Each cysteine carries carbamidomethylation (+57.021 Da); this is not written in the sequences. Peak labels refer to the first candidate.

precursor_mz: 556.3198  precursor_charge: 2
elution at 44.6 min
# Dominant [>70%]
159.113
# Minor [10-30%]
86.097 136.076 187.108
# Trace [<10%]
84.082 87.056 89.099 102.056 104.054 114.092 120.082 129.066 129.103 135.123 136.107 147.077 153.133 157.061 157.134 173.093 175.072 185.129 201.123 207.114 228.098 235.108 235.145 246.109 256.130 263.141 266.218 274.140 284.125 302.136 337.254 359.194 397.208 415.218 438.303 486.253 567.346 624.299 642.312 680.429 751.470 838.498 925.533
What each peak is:
ion	m/z
y1	153.133
y2	266.218
y3	337.254
y4	438.303
y5	567.346
y6	680.429
y7	751.470
y8	838.498
y9	925.533
b2	187.108
b3	274.140
y1-H2O	135.123
y1-NH3	136.107
b3-H2O	256.130
a2	159.113
int SS-CO	147.077
int SS-H2O	157.061
int AI-CO	157.134
int TA	173.093
int SS	175.072
int AI	185.129
int SSA-H2O	228.098
int SSA	246.109
int ETA-H2O	284.125
int ETA	302.136
int SSAI	359.194
int AIET	415.218
immonium L/I	86.097
immonium E	102.056
Hits:
- SVSSAIETAIK(+6.02) 99%
Mods: a heavy SILAC label on K11
Formula: C41[13C]6H84N12O18
Theoretical neutral mass: 1110.6228 Da
Cleavages seen: 9 of 10
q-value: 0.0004
Taxon: Mus musculus
Neutral mass: 1110.625 Da
Residues the ladder does not order: S1-V2

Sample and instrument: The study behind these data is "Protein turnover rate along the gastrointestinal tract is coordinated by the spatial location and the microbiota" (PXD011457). Species sampled: Mus musculus. Protein digestion was performed with trypsin. Note that fragmentation was by HCD.